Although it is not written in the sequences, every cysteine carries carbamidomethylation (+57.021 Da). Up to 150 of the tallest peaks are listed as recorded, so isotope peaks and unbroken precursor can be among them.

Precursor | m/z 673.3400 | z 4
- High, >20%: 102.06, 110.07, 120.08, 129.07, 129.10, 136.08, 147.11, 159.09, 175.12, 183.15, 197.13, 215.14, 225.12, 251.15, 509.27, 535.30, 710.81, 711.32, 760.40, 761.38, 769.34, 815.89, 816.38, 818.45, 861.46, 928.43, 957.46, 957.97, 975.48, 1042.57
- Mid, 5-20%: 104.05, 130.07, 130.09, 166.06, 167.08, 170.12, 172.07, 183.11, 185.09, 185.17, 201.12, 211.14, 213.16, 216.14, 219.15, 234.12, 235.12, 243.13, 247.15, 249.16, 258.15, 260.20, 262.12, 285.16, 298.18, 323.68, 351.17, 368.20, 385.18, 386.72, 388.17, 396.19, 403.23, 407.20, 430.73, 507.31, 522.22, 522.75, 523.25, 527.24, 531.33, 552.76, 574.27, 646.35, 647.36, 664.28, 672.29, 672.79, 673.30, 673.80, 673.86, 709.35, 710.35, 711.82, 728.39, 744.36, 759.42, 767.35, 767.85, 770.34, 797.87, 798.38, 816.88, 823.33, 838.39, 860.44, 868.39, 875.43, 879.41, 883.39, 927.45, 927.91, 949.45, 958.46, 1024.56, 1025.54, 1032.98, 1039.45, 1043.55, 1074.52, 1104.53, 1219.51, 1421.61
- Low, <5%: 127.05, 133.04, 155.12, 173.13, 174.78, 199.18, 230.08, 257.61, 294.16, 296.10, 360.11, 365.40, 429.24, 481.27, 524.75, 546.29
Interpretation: EIGNLLHPSVPISNDEDVDN[Deamidated]KVER, almost certain, 99%
PTMs: deamidation on N20
Molecular formula: C114H184N32O43
Precursor error: +4.2 ppm
Explained intensity: 42%
Measured neutral mass: 2689.331 Da
Peak annotations: 175.12 = y1, 403.23 = y3, 531.33 = y4, 646.35 = y5, 323.68 = y5²⁺, 761.38 = y6, 860.44 = y7, 430.73 = y7²⁺, 975.48 = y8, 1104.53 = y9, 552.76 = y9²⁺, 710.81 = y12²⁺, 767.35 = y13²⁺, 815.89 = y14²⁺, 957.46 = y17²⁺, 243.13 = b2, 744.36 = y6-NH3, 225.12 = b2-H2O, 396.19 = b4-H2O, 509.27 = b5-H2O, 759.42 = b7-H2O, 760.40 = b7-NH3, 1042.57 = b10-H2O, 1043.55 = b10-NH3, 102.06 = a1, 215.14 = a2, 285.16 = internal-IGN, 298.18 = internal-PIS, 360.11 = internal-DED, 527.24 = internal-PISND, 110.07 = immonium H, 216.14 = a2+i, 711.32 = y12²⁺+i, 711.82 = y12²⁺+2i, 816.38 = y14²⁺+i, 816.88 = y14²⁺+2i

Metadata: The analysed material came from Homo sapiens. Digestion enzyme: trypsin. Fragment ions were generated by HCD.